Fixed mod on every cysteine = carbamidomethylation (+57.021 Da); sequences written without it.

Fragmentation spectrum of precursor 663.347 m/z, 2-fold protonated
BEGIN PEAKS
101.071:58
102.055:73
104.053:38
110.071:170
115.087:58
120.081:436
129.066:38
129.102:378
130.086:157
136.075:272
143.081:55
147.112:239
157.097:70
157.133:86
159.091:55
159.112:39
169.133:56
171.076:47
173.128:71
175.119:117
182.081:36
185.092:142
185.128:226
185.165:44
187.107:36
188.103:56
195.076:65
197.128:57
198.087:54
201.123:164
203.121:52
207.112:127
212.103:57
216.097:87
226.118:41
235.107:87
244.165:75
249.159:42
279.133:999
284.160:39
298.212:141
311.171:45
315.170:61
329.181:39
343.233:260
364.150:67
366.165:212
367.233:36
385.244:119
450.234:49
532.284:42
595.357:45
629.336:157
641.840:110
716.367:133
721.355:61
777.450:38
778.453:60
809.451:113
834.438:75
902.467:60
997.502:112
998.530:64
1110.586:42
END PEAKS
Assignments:
ion	m/z
Q immonium	101.071
M immonium	104.053
y1-H2O+	129.102
y1-NH3+	130.086
Y immonium	136.075
y1+	147.112
a2+	188.103
b2-H2O+	198.087
b2+	216.097
b3-H2O+	311.171
b3+	329.181
b6-NH3+	716.367
y6+	721.355
y7+	834.438
y8+	997.502
y9+	1110.586
Ranking:
1. NTLYLQMN(deam)SLK, probability 60%
2. NTLYLQ(deam)MNSLK, probability 30%
Localization is not certain.
Species: Homo sapiens
Observed mass: 1324.679 Da

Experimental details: The study covers Homo sapiens and Mycobacterium tuberculosis H37Rv. Sample details: material: exhaled breath condensate; extract: total protein, trypsin digest. Proteins were digested with trypsin. Instrument | Q Exactive HF-X.